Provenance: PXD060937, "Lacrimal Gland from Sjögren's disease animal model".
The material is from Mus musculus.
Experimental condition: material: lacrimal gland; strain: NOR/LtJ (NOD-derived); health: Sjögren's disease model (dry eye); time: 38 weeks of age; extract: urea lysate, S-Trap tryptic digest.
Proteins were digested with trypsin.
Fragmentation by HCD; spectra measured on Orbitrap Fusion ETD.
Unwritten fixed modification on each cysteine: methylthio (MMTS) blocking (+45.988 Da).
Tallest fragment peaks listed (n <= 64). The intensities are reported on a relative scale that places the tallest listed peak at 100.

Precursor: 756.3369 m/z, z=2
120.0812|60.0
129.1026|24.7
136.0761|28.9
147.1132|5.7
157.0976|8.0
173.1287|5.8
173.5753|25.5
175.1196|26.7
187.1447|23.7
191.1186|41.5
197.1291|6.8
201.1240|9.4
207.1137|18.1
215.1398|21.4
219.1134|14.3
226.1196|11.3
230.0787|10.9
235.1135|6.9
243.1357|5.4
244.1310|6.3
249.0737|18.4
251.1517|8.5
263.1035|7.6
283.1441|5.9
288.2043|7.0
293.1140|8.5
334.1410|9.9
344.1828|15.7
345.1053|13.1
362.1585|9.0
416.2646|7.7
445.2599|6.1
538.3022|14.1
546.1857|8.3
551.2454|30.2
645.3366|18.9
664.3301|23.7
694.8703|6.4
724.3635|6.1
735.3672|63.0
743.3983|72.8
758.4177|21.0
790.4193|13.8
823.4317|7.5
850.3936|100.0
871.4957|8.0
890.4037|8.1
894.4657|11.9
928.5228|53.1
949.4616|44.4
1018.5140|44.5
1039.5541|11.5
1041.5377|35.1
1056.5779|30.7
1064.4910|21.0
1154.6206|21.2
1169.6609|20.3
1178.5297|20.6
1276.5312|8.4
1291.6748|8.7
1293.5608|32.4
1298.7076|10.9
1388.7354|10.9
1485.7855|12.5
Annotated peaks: 120.0812 Imm-F | 175.1196 y1 | 191.1186 a2 | 219.1134 b2 | 230.0787 internal DN | 263.1035 internal FD | 288.2043 y2 | 334.1410 b3 | 345.1053 internal DND | 546.1857 b5-17 | 551.2454 y4 | 664.3301 y5 | 735.3672 y6 | 850.3936 y7 | 949.4616 y8 | 1064.4910 y9 | 1178.5297 y10 | 1276.5312 y11-17 | 1293.5608 y11
Candidate: AFDNDVDALCNLR (confidence 0.99)
Mods: only the fixed ones | Formula: C62H98N18O22S2 | Theoretical neutral mass: 1510.6544 Da | Share of listed intensity explained: 42% | Cleavages seen: 10 of 12 | Protein: Propionyl-CoA carboxylase beta chain, mitochondrial (Pccb, Q99MN9) | Position in protein: 262-274 | Order not shown by the fragments: A1-F2, C10-N11
Looks chimeric with: TLELQGLINDLQR (2+, m/z 756.92): 215.1398 b2 | 344.1828 b3 | 416.2646 y3 | 645.3366 y5 | 758.4177 y6 | 928.5228 y8 | 1056.5779 y9 | 1169.6609 y10 | 1298.7076 y11